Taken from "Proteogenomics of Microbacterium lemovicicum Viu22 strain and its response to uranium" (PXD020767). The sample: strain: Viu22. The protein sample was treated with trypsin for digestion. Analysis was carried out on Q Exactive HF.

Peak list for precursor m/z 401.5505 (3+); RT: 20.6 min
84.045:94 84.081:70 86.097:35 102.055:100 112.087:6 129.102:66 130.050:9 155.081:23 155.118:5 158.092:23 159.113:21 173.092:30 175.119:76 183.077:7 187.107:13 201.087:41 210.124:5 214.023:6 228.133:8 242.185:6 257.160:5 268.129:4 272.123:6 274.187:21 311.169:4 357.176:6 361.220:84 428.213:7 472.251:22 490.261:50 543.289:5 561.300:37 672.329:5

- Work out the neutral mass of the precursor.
  1201.630 Da. Working: subtract the proton mass 1.00728 from the m/z, then multiply by 3.

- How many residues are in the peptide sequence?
  11 residues.

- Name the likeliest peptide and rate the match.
  LKAEAEAESVR
Confidence: 0.98
Runners-up: none in contention

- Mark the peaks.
  y1 = 175.119 | y2 = 274.187 | y3 = 361.220 | y4 = 490.261 | y5 = 561.300 | b2 = 242.185 | y1-NH3 = 158.092 | y4-H2O = 472.251 | y5-H2O = 543.289 | y6-H2O = 672.329 | internal-SV-CO = 159.113 | internal-AE-CO = 173.092 | internal-AE-H2O = 183.077 | internal-SV = 187.107 | internal-AE = 201.087 | internal-AEA = 272.123 | immonium E-H2O = 84.045 | immonium K-NH3 = 84.081 | immonium L/I = 86.097 | immonium E = 102.055 | immonium R-NH3 = 112.087